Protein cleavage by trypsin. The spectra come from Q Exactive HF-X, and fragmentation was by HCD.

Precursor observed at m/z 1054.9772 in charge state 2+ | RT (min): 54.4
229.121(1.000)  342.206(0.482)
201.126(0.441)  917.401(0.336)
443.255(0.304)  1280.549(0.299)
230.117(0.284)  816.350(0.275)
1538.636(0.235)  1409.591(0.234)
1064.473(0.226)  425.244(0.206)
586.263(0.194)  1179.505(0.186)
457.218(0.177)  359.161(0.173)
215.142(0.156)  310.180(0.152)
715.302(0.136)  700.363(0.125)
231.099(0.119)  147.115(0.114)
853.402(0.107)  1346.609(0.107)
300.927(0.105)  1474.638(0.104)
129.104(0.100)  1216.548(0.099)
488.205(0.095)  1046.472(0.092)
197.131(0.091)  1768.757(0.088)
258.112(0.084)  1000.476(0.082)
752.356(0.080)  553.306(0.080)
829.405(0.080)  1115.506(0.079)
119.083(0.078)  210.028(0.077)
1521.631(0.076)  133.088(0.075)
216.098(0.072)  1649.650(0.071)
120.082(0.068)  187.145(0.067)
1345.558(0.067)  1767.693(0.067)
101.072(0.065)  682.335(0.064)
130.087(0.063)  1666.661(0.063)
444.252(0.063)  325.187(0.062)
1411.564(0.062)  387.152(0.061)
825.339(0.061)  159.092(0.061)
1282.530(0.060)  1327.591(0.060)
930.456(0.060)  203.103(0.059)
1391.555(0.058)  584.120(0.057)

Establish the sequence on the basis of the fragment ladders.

The neutral mass of the precursor (m/z 1054.9772, 2+) is 2107.940 Da.

The y-ion series, read from the C-terminus, with a start of 19.018 (water plus a proton):
y1 147.115: +128.097 = K
y2 310.180: +163.065 = Y
y3 457.218: +147.038 = M(+15.99)
y4 586.263: +129.045 = E
y5 715.302: +129.039 = E
y6 816.350: +101.048 = T
y7 917.401: +101.051 = T
y8 1064.473: +147.072 = F
y9 1179.505: +115.032 = D
y10 1280.549: +101.044 = T
y11 1409.591: +129.042 = E
y12 1538.636: +129.045 = E
Beyond the last y ion, up to the whole peptide (MH+): 570.31 = an unread stretch

From the N-terminus, the b series, with one proton (1.007) as its origin:
b2 229.121: +228.114 = maybe D + L/I, or E + V; order not shown
b3 342.206: +113.085 = L/I
b4 443.255: +101.049 = T
b6 700.363: +257.108 = maybe A + W, or E + Q; order not shown
b7 829.405: +129.042 = E
b8 930.456: +101.051 = T

b 443.255 plus y 1538.636 differs from the neutral mass plus two protons by 128.06 = Q

Partial sequence: <gap 228.114>LTQEETDFTTEEM(ox)YK. Each L may be isoleucine.

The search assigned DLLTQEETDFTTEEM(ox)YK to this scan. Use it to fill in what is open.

The gap of 228.114 is DL, calculated 228.111.
Whole peptide: calculated 2107.914 Da, measured 2107.940.

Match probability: 0.99
Interpreted peaks: [(101.072, "Imm-Q"), (120.082, "Imm-F"), (129.104, "y1-H2O"), (130.087, "y1-NH3"), (147.115, "y1"), (187.145, "int LT-CO"), (197.131, "int LT-H2O"), (201.126, "a2"), (203.103, "int TT"), (215.142, "int LT"), (229.121, "b2"), (230.117, "int TQ"), (231.099, "int ET"), (258.112, "int QE"), (310.180, "y2"), (342.206, "b3"), (359.161, "int TQE"), (425.244, "b4-H2O"), (443.255, "b4"), (457.218, "y3"), (488.205, "int TQEE"), (553.306, "b5-H2O"), (586.263, "y4"), (700.363, "b6"), (715.302, "y5"), (752.356, "y6-CH4SO"), (816.350, "y6"), (825.339, "y13-NH3++"), (829.405, "b7"), (853.402, "y7-CH4SO"), (917.401, "y7"), (930.456, "b8"), (1000.476, "y8-CH4SO"), (1046.472, "parent-NH3++"), (1064.473, "y8"), (1115.506, "y9-CH4SO"), (1179.505, "y9"), (1216.548, "y10-CH4SO"), (1280.549, "y10"), (1409.591, "y11"), (1474.638, "y12-CH4SO"), (1521.631, "y12-NH3"), (1538.636, "y12"), (1649.650, "y13-NH3")]